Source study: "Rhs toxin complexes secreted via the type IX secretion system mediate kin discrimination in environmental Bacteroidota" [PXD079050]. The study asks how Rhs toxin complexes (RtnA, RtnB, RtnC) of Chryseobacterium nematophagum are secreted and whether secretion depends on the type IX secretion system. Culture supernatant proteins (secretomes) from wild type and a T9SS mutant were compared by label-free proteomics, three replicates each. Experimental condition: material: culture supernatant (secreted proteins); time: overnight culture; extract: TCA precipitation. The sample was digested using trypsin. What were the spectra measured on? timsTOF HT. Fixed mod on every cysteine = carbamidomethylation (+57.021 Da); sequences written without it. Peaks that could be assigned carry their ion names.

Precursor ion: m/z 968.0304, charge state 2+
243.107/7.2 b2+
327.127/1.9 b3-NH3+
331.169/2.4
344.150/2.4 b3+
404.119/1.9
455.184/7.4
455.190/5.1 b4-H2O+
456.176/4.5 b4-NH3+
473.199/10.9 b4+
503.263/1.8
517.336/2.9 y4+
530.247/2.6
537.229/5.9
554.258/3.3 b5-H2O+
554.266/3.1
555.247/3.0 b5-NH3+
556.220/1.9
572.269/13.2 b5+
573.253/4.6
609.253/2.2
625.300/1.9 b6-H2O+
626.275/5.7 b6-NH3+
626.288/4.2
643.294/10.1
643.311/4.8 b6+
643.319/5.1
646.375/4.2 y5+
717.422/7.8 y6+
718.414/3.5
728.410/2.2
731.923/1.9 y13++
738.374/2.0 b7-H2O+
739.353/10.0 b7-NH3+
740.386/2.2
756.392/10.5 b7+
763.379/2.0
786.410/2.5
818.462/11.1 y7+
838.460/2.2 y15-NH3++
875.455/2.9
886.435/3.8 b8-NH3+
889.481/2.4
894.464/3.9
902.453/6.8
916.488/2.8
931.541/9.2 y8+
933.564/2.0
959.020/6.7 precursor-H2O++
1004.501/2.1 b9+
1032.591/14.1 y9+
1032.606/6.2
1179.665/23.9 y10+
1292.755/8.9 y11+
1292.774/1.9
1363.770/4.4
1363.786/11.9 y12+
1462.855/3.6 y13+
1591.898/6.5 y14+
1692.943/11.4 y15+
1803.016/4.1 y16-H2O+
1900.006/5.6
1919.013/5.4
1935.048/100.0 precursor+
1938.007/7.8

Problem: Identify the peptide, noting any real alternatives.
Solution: NQTEVALFTLTAEEIKK (almost certain, 99%)

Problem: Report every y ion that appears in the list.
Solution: y4, y5, y6, y7, y8, y9, y10, y11, y12, y13, y14 and y15.

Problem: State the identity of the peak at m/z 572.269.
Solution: m/z 572.269 is b5+: the first 5 residues (NQTEV), charge 1+.

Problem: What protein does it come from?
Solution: Triosephosphate isomerase (tpiA, A0A3M7L7U7), residues 146 to 162.

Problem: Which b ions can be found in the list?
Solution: b2, b3, b4, b5, b6, b7 and b9.